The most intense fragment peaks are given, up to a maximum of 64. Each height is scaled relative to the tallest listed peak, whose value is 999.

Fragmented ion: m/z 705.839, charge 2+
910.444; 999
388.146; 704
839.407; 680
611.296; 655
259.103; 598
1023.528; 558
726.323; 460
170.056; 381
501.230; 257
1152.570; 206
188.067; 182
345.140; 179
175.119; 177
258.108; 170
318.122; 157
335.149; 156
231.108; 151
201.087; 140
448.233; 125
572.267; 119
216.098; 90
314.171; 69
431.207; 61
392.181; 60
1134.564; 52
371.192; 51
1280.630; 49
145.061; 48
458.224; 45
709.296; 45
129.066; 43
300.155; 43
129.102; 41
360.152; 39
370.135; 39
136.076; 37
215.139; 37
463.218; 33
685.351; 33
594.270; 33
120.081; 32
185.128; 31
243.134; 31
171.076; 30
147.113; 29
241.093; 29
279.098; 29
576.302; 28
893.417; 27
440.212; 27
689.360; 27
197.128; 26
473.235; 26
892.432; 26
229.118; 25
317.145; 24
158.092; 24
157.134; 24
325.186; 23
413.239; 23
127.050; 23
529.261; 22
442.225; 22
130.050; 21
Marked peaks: 910.444 y7; 388.146 b4; 839.407 y6; 611.296 y4; 259.103 b3; 1023.528 y8; 726.323 y5; 170.056 b2-H2O; 501.230 b5; 1152.570 y9; 188.067 b2; 175.119 y1; 258.108 internal GAE; 318.122 y2-NH3; 335.149 y2; 231.108 a3; 201.087 internal AE; 448.233 y3; 572.267 b6; 314.171 internal AEL; 431.207 y3-NH3; 392.181 internal LDY; 1134.564 y9-H2O; 371.192 internal GAEL; 1280.630 y11; 709.296 y5-NH3; 129.066 internal GA; 300.155 internal ALD; 360.152 a4; 370.135 b4-H2O; 136.076 Imm-Y; 215.139 internal EL-CO; 463.218 internal ALDY; 685.351 b7; 594.270 y4-NH3; 185.128 internal LA; 243.134 internal EL; 241.093 b3-H2O; 279.098 internal DY; 893.417 y7-NH3; 473.235 a5; 892.432 y7-H2O; 229.118 internal LD; 158.092 y1-NH3; 157.134 internal LA-CO; 413.239 internal LALD
Rank 1: (carb)-SGAELALDYLC(cam)R
Certainty: 99%
Other candidates: none
Formula: C59H95N17O21S
Monoisotopic mass: 1409.6609 Da
Organism: Homo sapiens
Measured neutral mass: 1409.663 Da
Order not fixed by the main ion series: none

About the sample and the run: Sample from Homo sapiens. Proteins were subjected to digestion with trypsin. Precursors were fragmented using HCD.